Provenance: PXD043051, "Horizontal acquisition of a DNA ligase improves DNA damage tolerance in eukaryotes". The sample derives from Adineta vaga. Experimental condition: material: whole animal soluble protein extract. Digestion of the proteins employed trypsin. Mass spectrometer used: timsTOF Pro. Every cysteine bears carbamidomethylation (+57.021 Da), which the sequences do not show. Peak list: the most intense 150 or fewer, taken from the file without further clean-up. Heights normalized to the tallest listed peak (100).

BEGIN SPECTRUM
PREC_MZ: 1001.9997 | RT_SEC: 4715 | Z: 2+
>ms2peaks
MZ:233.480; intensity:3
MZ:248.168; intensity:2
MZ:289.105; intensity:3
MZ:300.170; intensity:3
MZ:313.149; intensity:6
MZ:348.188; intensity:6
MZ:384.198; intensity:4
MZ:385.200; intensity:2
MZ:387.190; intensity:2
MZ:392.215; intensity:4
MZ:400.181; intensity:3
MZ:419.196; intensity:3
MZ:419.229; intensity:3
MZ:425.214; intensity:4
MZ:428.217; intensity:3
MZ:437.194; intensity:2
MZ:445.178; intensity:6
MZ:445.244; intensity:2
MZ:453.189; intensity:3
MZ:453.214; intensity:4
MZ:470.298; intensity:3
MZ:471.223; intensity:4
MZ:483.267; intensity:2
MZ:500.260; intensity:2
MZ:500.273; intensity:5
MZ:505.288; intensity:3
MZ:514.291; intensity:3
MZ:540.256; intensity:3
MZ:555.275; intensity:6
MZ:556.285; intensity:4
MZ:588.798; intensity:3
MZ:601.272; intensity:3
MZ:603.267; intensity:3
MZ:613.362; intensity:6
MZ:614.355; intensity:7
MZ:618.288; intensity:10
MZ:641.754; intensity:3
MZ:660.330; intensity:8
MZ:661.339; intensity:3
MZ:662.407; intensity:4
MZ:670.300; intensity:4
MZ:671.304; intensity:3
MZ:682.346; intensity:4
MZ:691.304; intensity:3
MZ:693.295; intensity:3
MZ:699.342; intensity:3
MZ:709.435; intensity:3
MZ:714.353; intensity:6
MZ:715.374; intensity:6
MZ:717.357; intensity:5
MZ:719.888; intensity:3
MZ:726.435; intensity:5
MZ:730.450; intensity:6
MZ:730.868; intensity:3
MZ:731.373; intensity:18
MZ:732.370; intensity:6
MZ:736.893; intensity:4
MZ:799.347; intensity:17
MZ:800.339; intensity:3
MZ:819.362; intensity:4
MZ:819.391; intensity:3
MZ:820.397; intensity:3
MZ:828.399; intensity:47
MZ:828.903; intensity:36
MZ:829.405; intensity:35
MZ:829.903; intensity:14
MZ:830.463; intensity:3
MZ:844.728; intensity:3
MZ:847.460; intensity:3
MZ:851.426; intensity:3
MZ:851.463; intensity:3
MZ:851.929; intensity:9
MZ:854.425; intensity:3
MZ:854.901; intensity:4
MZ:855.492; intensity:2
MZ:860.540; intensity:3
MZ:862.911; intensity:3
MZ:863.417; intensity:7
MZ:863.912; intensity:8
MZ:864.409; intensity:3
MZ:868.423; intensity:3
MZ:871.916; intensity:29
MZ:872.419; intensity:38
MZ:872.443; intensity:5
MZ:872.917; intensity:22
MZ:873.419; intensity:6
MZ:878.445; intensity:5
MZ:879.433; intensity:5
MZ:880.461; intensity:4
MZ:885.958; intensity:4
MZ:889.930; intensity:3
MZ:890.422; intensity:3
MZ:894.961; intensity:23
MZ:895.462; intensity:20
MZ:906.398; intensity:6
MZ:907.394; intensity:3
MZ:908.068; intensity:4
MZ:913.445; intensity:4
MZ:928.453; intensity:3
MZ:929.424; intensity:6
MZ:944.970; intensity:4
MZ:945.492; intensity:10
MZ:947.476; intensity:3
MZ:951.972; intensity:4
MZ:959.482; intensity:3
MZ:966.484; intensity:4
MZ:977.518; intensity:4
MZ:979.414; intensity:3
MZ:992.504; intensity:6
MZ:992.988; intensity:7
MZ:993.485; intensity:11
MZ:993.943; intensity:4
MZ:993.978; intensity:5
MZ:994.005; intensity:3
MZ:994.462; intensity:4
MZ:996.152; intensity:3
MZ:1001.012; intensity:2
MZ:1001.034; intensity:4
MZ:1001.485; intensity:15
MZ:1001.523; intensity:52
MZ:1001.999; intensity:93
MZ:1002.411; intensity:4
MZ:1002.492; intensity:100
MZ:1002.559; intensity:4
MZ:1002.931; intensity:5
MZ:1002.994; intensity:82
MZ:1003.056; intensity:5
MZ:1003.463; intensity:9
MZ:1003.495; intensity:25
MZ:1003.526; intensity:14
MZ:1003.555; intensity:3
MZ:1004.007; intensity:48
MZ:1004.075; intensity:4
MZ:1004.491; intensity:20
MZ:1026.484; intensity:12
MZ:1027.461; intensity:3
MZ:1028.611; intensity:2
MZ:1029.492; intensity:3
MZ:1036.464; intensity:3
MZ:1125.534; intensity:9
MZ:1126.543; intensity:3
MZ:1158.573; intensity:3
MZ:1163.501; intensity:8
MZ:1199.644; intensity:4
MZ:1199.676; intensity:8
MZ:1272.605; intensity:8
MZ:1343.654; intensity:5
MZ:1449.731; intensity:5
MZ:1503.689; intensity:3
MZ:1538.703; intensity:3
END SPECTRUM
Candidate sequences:
1. FISPNTAFVNLEDYTSGK, probability 0.99
Mods: none; Neutral mass: 2001.985 Da; Order taken from the database: N5-T6, N10-L11, T15-K18
Ions assigned: 392.215 is y4 | 555.275 is y5 | 670.300 is y6 | 799.347 is y7 | 1026.484 is y9 | 1125.534 is y10 | 1272.605 is y11 | 1343.654 is y12 | 828.399 is y15^2 | 871.916 is y16^2 | 928.453 is y17^2 | 348.188 is b3 | 445.244 is b4 | 660.330 is b6 | 731.373 is b7 | 878.445 is b8 | 977.518 is b9 | 819.391 is y15-18^2 | 862.911 is y16-18^2 | 863.417 is y16-17^2 | 714.353 is b7-17 | 959.482 is b9-18 | 992.988 is p-18^2 | 993.485 is p-17^2 | 1001.999 is p^2 | 313.149 is internal PNT | 400.181 is internal SPNT | 419.229 is internal TAFV | 671.304 is y6 isotope | 828.903 is y15^2 isotope | 829.405 is y15^2 2nd isotope | 829.903 is y15^2 3rd isotope | 863.912 is y16-17^2 isotope | 864.409 is y16-17^2 2nd isotope | 872.419 is y16^2 isotope | 872.917 is y16^2 2nd isotope | 873.419 is y16^2 3rd isotope | 1002.492 is p^2 isotope | 1002.994 is p^2 2nd isotope | 1003.495 is p^2 3rd isotope | 1126.543 is y10 isotope